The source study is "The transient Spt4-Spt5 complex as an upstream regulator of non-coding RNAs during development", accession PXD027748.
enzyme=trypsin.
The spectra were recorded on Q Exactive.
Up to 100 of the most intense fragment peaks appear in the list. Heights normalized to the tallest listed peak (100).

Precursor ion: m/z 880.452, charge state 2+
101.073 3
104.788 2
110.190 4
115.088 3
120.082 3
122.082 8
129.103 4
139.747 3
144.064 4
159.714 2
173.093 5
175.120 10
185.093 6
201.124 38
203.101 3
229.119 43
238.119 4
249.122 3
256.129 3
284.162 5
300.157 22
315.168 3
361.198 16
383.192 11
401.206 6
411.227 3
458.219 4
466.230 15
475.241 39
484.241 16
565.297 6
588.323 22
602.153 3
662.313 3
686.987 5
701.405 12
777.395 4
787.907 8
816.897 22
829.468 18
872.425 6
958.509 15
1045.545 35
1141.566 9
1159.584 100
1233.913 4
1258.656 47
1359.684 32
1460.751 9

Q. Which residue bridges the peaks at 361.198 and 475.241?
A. The two peaks differ by 114.043; this matches asparagine (N), residue mass 114.043.

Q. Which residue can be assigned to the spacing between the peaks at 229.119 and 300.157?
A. Difference 71.038, in line with alanine (A) (residue mass 71.037).

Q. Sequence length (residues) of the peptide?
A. 15 residues long.

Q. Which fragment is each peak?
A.
175.120: y1 +R
361.198: y2 +W
475.241: y3 +N
588.323: y4 +L
701.405: y5 +L
829.468: y6 +Q
958.509: y7 +E
1045.545: y8 +S
1159.584: y9 +N
1258.656: y10 +V
1359.684: y11 +T
1460.751: y12 +T
229.119: b2 +DL
300.157: b3 +A
401.206: b4 +T
458.219: y3-NH3
1141.566: y9-H2O
383.192: b4-H2O
484.241: b5-H2O
201.124: a2
173.093: int AT
185.093: int TT-H2O
203.101: int TT
315.168: int TVN

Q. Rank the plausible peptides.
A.
1) DLATTVNSEQLLNWR, probability 0.99

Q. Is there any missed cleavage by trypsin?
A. Zero missed sites.

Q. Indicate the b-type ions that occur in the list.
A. b2, b3 and b4.